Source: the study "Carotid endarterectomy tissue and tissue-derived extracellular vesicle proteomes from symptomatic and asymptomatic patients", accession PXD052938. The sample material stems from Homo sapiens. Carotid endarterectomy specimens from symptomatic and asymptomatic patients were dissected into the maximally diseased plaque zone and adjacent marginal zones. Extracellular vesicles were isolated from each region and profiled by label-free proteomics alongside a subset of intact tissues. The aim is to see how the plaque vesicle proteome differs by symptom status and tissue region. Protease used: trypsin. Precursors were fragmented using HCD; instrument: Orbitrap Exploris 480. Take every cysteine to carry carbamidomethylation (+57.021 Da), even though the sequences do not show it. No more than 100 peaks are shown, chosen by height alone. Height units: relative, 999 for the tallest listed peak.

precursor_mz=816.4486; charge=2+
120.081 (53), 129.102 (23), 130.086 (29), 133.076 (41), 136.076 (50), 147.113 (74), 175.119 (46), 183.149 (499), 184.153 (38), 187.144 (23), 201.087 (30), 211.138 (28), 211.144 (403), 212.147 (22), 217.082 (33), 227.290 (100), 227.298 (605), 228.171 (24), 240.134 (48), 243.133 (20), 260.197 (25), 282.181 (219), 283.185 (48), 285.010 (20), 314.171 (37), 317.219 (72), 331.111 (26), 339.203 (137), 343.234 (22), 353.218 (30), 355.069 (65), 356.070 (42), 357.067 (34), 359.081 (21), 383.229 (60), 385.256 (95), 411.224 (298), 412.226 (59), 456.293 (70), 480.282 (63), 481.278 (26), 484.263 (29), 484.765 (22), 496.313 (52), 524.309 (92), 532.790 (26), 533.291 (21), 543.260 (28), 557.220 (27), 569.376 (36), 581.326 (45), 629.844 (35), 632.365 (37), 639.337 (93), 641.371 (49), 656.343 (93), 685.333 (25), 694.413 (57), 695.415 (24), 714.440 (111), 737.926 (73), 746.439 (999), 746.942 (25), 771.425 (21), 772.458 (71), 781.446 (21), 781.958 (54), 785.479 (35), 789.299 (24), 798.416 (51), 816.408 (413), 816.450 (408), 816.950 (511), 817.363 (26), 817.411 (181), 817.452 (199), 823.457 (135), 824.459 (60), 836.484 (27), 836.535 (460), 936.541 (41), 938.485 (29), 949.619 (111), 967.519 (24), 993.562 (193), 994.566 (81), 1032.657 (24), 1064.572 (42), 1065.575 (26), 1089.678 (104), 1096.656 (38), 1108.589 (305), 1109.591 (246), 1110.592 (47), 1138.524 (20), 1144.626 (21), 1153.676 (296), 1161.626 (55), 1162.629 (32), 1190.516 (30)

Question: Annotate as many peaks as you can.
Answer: 129.102 y1-H2O, 130.086 y1-NH3, 136.076 immonium Y, 147.113 y1, 183.149 a2, 184.153 a2 isotope, 211.144 b2, 212.147 b2 isotope, 260.197 y2, 282.181 b3, 283.185 b3 isotope, 314.171 internal-LAE, 317.219 y3, 383.229 a4, 411.224 b4, 412.226 b4 isotope, 480.282 y4, 496.313 a5, 524.309 b5, 581.326 y5, 639.337 b6, 694.413 y6, 695.415 y6 isotope, 816.450 p^2, 816.950 p^2 isotope, 817.452 p^2 2nd isotope, 823.457 y7, 824.459 y7 isotope, 936.541 y8, 938.485 b9, 993.562 y9, 994.566 y9 isotope, 1108.589 y10, 1109.591 y10 isotope, 1110.592 y10 2nd isotope

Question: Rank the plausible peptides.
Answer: PLAEIDGIELTYGIK [almost certain, 99%]

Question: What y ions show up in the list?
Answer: y1, y2, y3, y4, y5, y6, y7, y8, y9 and y10.